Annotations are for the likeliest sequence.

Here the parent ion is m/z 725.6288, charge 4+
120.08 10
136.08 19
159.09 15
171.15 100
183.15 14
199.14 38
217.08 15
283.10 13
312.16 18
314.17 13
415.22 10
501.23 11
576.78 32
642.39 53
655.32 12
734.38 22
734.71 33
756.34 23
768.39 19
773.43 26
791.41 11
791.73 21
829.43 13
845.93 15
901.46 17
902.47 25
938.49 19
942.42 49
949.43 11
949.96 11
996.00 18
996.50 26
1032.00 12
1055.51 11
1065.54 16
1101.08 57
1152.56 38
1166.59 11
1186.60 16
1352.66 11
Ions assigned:
ion	m/z
y5+	642.39
y6+	773.43
y7+	902.47
y8+	1065.54
y9+	1166.59
y11+	1352.66
y15++	845.93
y17++	938.49
y18++	996.00
y20++	1101.08
y20+++	734.38
y22++	1186.60
y22+++	791.41
b2+	199.14
b3+	314.17
b4+	415.22
y16-NH3++	901.46
a2+	171.15
internal DT	217.08
immonium Y	136.08
y20+++ 13C	734.71
y18++ 13C	996.50
Call: VVDTLGNPIDGKGPIAGETYEMPLERK
Confidence in the match: firm
Modifications: none | Theoretical neutral mass: 2898.4797 Da | Neutral mass: 2898.486 Da | Order not fixed by the main ion series: G6-N7, P8-I9, G11-K12, G13-A16, G17-E18, P23-K27

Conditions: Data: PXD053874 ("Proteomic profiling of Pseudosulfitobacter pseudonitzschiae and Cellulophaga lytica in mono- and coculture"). Species listed for the study: Cellulophaga lytica and Pseudosulfitobacter pseudonitzschiae. The sample: material: cells from agar colonies; medium: RMAR agar (1.2% agar). The enzyme used for digestion was trypsin. Acquisition details: instrument Orbitrap Exploris 480, fragmentation HCD.